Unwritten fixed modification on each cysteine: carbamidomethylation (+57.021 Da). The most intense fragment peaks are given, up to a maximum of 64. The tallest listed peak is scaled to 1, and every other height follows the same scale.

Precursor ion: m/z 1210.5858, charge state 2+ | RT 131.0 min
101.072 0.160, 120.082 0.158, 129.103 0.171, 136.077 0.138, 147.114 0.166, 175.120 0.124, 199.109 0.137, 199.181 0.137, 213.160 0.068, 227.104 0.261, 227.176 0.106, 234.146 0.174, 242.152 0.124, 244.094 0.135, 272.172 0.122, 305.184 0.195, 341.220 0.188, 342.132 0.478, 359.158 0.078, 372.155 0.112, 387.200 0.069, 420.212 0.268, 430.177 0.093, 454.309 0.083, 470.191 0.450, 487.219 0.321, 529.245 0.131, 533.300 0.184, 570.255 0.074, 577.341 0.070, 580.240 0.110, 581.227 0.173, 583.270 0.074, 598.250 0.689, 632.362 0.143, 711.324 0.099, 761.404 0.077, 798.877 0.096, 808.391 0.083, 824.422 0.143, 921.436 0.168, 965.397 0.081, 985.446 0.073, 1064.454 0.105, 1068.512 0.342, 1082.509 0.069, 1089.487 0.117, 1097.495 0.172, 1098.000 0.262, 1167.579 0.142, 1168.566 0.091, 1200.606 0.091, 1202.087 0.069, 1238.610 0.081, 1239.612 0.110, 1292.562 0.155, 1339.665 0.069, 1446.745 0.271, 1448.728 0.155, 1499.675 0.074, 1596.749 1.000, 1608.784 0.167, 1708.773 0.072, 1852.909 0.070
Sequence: ILPEDQQPCTAVFCEVIDASK
Estimated confidence: high, 99%
PTMs: only the fixed ones; Elemental formula: C104H166N26O36S2; Theoretical neutral mass: 2419.1399 Da; Precursor mass error: +7.1 ppm; Share of listed intensity explained: 62%; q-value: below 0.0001; Source protein: Mitofusin (FZO1, Q59P94); Protein positions: 245-265
Interpreted peaks: 101.072 imm Q, 120.082 imm F, 129.103 y1-18, 147.114 y1, 199.181 a2, 227.176 b2, 234.146 y2, 305.184 y3, 342.132 internal PED, 372.155 internal DQQ, 420.212 y4, 430.177 internal PCTA, 470.191 internal PEDQ, 529.245 internal PCTAV, 533.300 y5, 598.250 internal PEDQQ, 632.362 y6, 761.404 y7, 798.877 y14(2+), 824.422 b7, 921.436 y8, 1068.512 y9, 1097.495 y19(2+), 1098.000 y19(2+) isotope, 1167.579 y10, 1202.087 precursor-17(2+), 1238.610 y11, 1239.612 y11 isotope, 1339.665 y12, 1499.675 y13, 1596.749 y14

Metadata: Material from Candida albicans was analysed. Sample details: material: isolated mitochondria; extract: FASP trypsin digest. The protein sample was treated with trypsin for digestion. Peptides were fragmented with HCD and the spectra were recorded on LTQ Orbitrap Elite.